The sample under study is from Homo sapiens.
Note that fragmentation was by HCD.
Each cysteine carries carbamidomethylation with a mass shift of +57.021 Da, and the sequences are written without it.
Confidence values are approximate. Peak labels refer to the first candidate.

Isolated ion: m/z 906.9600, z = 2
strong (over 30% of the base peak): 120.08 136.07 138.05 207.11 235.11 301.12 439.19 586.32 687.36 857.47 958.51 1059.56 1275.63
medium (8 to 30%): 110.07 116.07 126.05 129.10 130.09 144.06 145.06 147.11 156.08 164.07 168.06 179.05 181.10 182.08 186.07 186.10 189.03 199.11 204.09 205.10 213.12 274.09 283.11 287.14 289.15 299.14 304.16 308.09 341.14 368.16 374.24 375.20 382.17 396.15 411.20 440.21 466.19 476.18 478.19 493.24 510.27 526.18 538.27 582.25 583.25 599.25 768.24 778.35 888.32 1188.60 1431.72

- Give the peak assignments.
  147.11 y1; 374.24 y3; 586.32 y5; 687.36 y6; 857.47 y8; 958.51 y9; 1059.56 y10; 1188.60 y11; 1275.63 y12; 1431.72 y14; 235.11 b2; 382.17 b3; 439.19 b4; 538.27 b5; 129.10 y1-H2O; 130.09 y1-NH3; 207.11 a2; 411.20 a4; 510.27 a5; 181.10 TP-H2O internal; 199.11 TP internal; 205.10 FG internal; 304.16 FGV internal; 341.14 PDQ internal; 368.16 YFG internal; 440.21 PDQV internal; 120.08 immonium F; 136.07 immonium Y

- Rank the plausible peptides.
    AYFGVSETTGLTPDQVK [firm, 99%]

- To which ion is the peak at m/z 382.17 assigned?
  The ion at m/z 382.17 is b3, corresponding to the first 3 residues (AYF), charge 1+.

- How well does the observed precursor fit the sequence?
  The expected m/z is 906.9543, making the error +6.2 ppm.

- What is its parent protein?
  Sarcoplasmic/endoplasmic reticulum calcium ATPase 1 (ATP2A1, O14983), residues 14 to 30.

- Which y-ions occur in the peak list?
  y1, y3, y5, y6, y8, y9, y10, y11, y12 and y14.